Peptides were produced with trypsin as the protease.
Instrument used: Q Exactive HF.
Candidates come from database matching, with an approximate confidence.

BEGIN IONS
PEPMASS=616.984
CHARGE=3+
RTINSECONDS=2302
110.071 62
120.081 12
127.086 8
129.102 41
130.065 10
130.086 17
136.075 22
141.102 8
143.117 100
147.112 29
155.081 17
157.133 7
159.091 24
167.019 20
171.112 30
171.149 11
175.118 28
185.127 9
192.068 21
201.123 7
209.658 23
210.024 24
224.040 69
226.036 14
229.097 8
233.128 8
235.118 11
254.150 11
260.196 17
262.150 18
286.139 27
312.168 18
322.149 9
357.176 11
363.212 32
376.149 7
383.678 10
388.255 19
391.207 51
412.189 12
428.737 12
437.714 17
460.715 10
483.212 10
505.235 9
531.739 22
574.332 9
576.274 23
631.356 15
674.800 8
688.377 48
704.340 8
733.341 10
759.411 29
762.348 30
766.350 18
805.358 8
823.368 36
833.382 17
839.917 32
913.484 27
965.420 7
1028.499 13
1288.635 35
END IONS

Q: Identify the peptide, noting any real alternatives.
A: AVPGVHPYDGPAGGWGALK
Conf.: 99%

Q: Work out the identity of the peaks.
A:
147.112  y1
260.196  y2
388.255  y4
574.332  y5
631.356  y6
688.377  y7
759.411  y8
428.737  y9(2+)
913.484  y10
1028.499  y11
1288.635  y13
839.917  y17(2+)
171.112  b2
129.102  y1-H2O
130.086  y1-NH3
704.340  y14-H2O(2+)
143.117  a2
127.086  PG-CO internal
155.081  PG internal
157.133  AL-CO internal
185.127  AL internal
235.118  HP internal
254.150  VPG internal
376.149  PYD internal
391.207  PGVH internal
110.071  immonium H
136.075  immonium Y
159.091  immonium W